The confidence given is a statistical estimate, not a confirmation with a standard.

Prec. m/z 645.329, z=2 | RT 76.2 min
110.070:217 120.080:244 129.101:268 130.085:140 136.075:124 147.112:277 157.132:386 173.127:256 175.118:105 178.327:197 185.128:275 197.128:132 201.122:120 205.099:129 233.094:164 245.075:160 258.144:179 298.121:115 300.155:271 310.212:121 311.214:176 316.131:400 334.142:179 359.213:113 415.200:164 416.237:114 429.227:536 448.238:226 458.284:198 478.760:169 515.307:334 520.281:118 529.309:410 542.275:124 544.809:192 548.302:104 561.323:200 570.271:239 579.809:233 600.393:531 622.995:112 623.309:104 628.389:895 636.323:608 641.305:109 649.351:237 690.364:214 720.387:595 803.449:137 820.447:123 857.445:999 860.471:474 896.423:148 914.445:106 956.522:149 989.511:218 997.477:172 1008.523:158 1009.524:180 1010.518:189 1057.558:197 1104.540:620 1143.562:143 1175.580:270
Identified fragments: 110.070 = imm(H) | 129.101 = y1-H2O | 130.085 = y1-NH3 | 147.112 = y1 | 173.127 = internal TV-CO | 201.122 = internal TV | 205.099 = a2 | 233.094 = b2 | 258.144 = y2-NH3 | 316.131 = b3-H2O | 334.142 = b3 | 415.200 = b4-H2O | 429.227 = y8++ | 478.760 = y9++ | 520.281 = y10-H2O++ | 542.275 = a5 | 548.302 = y5 | 570.271 = b5 | 579.809 = y11++ | 636.323 = precursor-H2O++ | 641.305 = b6 | 649.351 = y6 | 720.387 = y7 | 857.445 = y8 | 896.423 = b9-H2O | 914.445 = b9 | 956.522 = y9 | 997.477 = b10-H2O | 1057.558 = y10
Suggested sequence: MTTVHATTATQK 99%
Modified residues: none
Bond coverage: 9 of 11
Neutral mass: 1288.643 Da
Cleavage: one end was not made by the enzyme
Order taken from the database: T8-A9, T10-Q11

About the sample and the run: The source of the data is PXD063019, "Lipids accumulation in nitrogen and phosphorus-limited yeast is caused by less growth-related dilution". Species in the dataset: Yarrowia lipolytica and Rhodotorula toruloides. Sample conditions: strain: IFO0880; material: cells; method: label-free data-dependent acquisition, Orbitrap Fusion Lumos. Proteolysis: trypsin. The peptide ions were fragmented by HCD.